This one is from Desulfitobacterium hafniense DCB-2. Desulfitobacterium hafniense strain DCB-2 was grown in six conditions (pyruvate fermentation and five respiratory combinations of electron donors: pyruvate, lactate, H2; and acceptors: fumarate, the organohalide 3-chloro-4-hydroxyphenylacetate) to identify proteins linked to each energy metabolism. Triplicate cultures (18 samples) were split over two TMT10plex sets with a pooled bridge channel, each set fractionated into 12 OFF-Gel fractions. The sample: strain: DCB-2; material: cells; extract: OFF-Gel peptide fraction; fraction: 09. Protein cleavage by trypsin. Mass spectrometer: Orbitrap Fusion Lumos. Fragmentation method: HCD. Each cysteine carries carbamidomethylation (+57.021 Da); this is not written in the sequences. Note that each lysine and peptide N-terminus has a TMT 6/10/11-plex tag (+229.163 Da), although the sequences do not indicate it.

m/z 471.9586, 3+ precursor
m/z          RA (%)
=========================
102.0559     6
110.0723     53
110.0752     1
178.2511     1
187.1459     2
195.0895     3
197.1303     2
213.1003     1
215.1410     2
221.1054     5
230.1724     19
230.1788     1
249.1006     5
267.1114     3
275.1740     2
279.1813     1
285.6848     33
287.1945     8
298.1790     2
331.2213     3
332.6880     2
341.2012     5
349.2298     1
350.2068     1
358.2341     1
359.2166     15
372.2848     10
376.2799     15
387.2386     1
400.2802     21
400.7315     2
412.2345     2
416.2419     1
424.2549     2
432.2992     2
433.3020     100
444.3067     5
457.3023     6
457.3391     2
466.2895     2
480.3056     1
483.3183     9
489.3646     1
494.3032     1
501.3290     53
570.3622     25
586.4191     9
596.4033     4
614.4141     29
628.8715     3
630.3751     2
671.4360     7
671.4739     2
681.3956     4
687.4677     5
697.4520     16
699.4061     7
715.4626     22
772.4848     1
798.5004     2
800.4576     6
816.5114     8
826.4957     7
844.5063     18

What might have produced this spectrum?
1. GITLTEHGK (confidence 99%)

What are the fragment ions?
102.0559 = E immonium; 110.0723 = H immonium; 187.1459 = internal IT-CO; 195.0895 = internal HG; 197.1303 = internal IT-H2O; 215.1410 = internal IT; 230.1724 = tag ion; 249.1006 = internal EH-H2O; 267.1114 = internal EH; 285.6848 = y3++; 287.1945 = b1; 341.2012 = y4-H2O++; 350.2068 = y4++; 372.2848 = a2; 376.2799 = y1; 400.2802 = b2; 400.7315 = y5++; 433.3020 = y2; 483.3183 = b3-H2O; 501.3290 = b3; 570.3622 = y3; 586.4191 = a4; 596.4033 = b4-H2O; 614.4141 = b4; 681.3956 = y4-H2O; 687.4677 = a5; 697.4520 = b5-H2O; 699.4061 = y4; 715.4626 = b5; 800.4576 = y5; 816.5114 = a6; 826.4957 = b6-H2O; 844.5063 = b6

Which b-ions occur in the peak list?
b1, b2, b3, b4, b5 and b6.